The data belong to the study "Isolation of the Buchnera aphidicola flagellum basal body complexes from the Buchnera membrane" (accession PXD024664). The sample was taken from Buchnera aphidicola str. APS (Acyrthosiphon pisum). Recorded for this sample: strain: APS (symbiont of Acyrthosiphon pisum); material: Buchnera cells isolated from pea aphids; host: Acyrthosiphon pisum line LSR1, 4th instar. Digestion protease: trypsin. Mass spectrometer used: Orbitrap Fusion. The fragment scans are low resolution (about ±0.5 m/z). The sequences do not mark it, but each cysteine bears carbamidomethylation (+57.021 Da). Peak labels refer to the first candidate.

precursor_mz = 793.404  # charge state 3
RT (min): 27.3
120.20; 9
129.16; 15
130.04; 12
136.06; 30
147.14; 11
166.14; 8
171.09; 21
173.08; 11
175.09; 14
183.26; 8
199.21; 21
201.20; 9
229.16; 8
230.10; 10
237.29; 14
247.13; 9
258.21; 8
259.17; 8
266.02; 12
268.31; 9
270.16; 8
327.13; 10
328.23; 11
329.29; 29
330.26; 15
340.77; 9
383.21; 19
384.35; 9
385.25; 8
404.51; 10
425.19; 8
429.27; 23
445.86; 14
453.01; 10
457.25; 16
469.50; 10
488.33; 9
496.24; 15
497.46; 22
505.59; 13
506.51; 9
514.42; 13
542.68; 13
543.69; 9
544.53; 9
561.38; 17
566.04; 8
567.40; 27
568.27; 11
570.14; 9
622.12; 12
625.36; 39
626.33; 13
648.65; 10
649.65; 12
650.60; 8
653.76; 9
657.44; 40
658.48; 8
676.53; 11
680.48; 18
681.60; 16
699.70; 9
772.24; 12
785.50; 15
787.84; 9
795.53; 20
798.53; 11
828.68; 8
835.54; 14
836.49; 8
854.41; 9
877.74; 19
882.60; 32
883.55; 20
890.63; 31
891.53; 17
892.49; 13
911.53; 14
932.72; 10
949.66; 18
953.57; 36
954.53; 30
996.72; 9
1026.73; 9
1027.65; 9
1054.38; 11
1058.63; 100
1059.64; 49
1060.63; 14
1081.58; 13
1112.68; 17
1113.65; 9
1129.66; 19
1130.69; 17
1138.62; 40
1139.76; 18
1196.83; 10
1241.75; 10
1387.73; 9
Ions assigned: {"y1 +R": 175.09, "y3 +HA": 383.21, "y5 +AI": 567.40, "y6 +I": 680.48, "y6^2+": 340.77, "y7 +D": 795.53, "y8 +S": 882.60, "y9 +A": 953.57, "y10 +Q": 1081.58, "y11 +G": 1138.62, "y11^2+": 570.14, "y17^2+": 877.74, "b2 +VM(+15.99)": 247.13, "b5 +IHQ": 625.36, "b7 +PL": 835.54, "b10 +GGY": 1112.68, "b12^2+ +QG": 649.65, "immonium Y": 136.06, "y5 isotope": 568.27, "b5 isotope": 626.33, "b7 isotope": 836.49, "y8 isotope": 883.55, "b10 isotope": 1113.65, "y11 isotope": 1139.76}
Assignment: VM(+15.99)IHQPLGGYQGQASDIAIHAR (0.99)
Mods: oxidation on M2
Theoretical neutral mass: 2377.1961 Da
Bond coverage: 13 of 21
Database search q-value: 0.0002
From protein: ATP-dependent Clp protease proteolytic subunit (clpP, P57547)
Order taken from the database: V1-M2, I3-Q5, P6-L7, G8-Y10, A18-I19, H20-A21